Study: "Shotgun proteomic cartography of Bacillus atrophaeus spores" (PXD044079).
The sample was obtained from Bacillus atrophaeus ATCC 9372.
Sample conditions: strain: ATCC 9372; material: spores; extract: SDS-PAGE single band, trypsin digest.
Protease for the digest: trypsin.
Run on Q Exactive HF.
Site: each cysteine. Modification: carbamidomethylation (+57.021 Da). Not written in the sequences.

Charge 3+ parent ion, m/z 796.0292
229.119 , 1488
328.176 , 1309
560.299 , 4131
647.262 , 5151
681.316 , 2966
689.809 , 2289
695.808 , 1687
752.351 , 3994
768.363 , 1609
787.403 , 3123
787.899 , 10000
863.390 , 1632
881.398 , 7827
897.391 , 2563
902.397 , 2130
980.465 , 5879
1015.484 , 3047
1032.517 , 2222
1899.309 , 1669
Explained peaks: y6 = 681.32, y7 +A = 752.35, y8 +E = 881.40, y9 +V = 980.47, b10²⁺ = 647.26, y8-H2O = 863.39, DL internal = 229.12
Best hit: MKFHEM[Oxidation]EQTDLVEATNTSMK
Conf.: 0.50
Could also be: M[Oxidation]KFHEMEQTDLVEATNTSMK (prob. 0.40)
The site of the modification is ambiguous.
Taxon: Bacillus atrophaeus